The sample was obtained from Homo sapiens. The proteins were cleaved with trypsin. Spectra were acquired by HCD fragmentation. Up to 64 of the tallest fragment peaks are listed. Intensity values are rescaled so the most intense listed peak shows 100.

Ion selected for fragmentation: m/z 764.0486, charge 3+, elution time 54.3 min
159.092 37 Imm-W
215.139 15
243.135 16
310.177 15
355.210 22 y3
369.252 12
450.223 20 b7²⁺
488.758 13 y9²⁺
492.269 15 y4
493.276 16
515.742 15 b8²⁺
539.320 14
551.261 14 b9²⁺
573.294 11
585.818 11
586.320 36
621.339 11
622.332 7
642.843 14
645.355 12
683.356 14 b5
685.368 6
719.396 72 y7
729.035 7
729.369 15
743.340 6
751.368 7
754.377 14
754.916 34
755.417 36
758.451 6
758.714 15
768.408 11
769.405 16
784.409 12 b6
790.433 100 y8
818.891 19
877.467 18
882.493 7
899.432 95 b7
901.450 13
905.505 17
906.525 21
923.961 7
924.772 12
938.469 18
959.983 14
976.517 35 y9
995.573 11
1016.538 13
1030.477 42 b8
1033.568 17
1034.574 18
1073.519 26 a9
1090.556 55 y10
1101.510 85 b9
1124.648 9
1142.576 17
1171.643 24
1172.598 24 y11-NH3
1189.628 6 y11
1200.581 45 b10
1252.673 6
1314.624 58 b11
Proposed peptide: [Carbamyl]-LNRQQTDMAVNWAGGLHHAK
Reliability: 99%
Modified residues: carbamylation on the N-terminus; Chemical formula: C97H152N34O29S; Intensity explained: 56%; Bonds covered: 11 of 19; Protein's organism: Homo sapiens; Observed mass: 2289.124 Da; Order not fixed by the main ion series: L1-Q5, G14-L16, H18-K20